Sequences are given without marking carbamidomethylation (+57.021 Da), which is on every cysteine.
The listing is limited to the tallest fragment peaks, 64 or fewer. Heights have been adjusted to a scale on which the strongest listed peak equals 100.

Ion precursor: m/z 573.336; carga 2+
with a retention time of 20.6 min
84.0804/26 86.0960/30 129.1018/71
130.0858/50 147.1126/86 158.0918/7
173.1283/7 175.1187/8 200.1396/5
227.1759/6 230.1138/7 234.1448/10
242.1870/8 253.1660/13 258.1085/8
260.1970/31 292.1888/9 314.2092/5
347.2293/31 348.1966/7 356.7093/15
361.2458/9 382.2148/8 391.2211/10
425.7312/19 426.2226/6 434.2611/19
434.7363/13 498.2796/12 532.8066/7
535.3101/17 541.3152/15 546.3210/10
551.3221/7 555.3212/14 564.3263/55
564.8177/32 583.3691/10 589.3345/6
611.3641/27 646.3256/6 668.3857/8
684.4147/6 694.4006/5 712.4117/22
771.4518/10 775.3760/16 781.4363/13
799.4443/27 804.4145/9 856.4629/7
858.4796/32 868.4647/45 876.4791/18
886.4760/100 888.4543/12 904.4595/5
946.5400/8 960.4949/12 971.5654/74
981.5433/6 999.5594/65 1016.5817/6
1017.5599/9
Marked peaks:
y1+: 147.1126
y2+: 260.1970
y3+: 347.2293
y4+: 434.2611
y5+: 535.3101
y8+: 876.4791
b4+: 498.2796
b5+: 611.3641
b6+: 712.4117
b6++: 356.7093
b7+: 799.4443
b8+: 886.4760
b9+: 999.5594
y1-H2O+: 129.1018
y1-NH3+: 130.0858
y2-H2O+: 242.1870
b2-NH3+: 253.1660
b6-H2O+: 694.4006
b6-NH3++: 348.1966
b7-H2O+: 781.4363
b7-H2O++: 391.2211
b8-H2O+: 868.4647
b8-H2O++: 434.7363
b9-H2O+: 981.5433
a5+: 583.3691
a6+: 684.4147
a7+: 771.4518
a8+: 858.4796
a9+: 971.5654
precursor-H2O++: 564.3263
precursor-NH3++: 564.8177
imm K-NH3: 84.0804
imm L/I: 86.0960
Peptide call: IRNNLTSSLK (0.99)
PTMs: none; Molecular formula: C48H88N16O16; Monoisotopic mass: 1144.6564 Da; Backbone bonds with an ion: 7 of 9; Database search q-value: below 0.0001; Protein match: dihydrolipoyl dehydrogenase (KIW84_040884, A0A9D4X8H0); Protein positions: 175-184; Protein's organism: Pisum sativum; Measured neutral mass: 1144.657 Da

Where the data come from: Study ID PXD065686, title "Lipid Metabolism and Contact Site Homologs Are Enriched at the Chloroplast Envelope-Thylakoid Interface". The analysed material came from Lathyrus oleraceus. Sample conditions: material: chloroplast membrane fraction; extract: sucrose gradient membrane fraction, in-gel tryptic digest. Proteins were proteolysed with trypsin. Recorded on Orbitrap Eclipse.